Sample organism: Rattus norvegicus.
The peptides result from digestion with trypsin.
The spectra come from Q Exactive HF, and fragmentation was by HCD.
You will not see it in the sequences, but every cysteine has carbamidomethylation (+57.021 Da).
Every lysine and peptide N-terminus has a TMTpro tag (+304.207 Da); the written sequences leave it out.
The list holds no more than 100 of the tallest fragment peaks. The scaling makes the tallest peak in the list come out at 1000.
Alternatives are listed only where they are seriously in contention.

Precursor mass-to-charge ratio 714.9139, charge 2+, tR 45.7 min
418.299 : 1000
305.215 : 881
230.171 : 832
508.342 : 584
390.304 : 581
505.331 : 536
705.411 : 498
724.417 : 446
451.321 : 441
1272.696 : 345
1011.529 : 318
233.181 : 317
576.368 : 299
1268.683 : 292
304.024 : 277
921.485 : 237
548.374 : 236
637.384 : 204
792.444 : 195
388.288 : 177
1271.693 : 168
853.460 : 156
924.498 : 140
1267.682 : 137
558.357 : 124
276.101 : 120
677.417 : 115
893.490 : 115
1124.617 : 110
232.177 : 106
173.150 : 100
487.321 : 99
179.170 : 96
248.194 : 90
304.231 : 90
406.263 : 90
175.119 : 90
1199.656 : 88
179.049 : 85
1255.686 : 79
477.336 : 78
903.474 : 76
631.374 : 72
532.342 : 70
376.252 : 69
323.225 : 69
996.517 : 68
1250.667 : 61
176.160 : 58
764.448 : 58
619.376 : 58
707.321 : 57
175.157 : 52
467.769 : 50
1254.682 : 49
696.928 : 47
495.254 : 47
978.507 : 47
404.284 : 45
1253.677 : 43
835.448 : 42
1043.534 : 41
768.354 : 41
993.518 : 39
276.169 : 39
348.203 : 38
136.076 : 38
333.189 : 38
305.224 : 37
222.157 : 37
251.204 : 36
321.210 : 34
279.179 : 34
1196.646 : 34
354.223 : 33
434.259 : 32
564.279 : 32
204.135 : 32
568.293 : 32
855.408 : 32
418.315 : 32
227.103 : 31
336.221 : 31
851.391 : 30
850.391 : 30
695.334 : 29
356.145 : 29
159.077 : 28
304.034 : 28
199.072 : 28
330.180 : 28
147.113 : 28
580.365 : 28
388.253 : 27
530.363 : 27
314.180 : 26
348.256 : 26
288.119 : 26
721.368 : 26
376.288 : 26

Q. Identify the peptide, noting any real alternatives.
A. LSAESEGK
Chance of being right: 0.99
Not ruled out: nothing close

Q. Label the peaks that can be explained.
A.
- internal SA, 159.077
- internal SAE, 288.119
- cleaved tag, 305.215
- a1, 390.304
- b1, 418.299
- y1, 451.321
- a2, 477.336
- b2-H2O, 487.321
- b2, 505.331
- y2, 508.342
- a3, 548.374
- b3-H2O, 558.357
- b3, 576.368
- y3-H2O, 619.376
- y3, 637.384
- a4, 677.417
- b4, 705.411
- y4, 724.417
- a5, 764.448
- b5, 792.444
- y5-H2O, 835.448
- y5, 853.460
- a6, 893.490
- b6-H2O, 903.474
- b6, 921.485
- y6, 924.498
- b7, 978.507
- y7-H2O, 993.518
- y7, 1011.529

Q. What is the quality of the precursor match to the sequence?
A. Calc. m/z 714.9131, error +1.1 ppm.

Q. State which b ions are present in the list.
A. b1, b2, b3, b4, b5, b6 and b7.

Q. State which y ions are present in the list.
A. y1, y2, y3, y4, y5, y6 and y7.